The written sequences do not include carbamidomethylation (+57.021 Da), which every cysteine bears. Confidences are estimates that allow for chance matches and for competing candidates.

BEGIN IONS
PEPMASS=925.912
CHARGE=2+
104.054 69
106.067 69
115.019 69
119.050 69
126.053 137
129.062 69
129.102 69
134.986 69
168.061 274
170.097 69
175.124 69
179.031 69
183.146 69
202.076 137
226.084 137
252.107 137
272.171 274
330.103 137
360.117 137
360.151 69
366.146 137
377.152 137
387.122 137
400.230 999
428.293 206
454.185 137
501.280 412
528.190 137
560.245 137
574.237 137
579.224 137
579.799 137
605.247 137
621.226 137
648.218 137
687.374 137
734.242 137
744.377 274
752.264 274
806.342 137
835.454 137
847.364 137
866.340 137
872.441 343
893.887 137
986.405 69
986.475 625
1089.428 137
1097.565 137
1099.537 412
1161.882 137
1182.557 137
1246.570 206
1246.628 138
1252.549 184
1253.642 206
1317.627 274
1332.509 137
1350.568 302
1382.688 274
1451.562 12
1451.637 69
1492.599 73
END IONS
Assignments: 400.23 y3 +PQR, 501.28 y4 +T, 744.38 y6 +GW, 872.44 y7 +Q, 986.48 y8 +N, 1317.63 y11 +AM[+15.9949]I, 752.26 b7, 1350.57 b12, 1253.64 y11-CH4SO, 1382.69 y12-CH4SO, 734.24 b7-H2O, 1089.43 b10-H2O, 1332.51 b12-H2O, 104.05 imm(M)
Peptide: MDASEAM[+15.9949]INQGWTPQR
Match probability: 80%
Close rivals: M[+15.9949]DASEAMINQGWTPQR, 5%
Measured neutral mass: 1849.809 Da

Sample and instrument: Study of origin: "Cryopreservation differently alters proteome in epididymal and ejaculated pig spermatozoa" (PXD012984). In terms of species, the sample is from Sus scrofa domesticus. Conditions of this sample: material: spermatozoa. Cleavage enzyme: trypsin. Instrument for these spectra: TripleTOF 5600.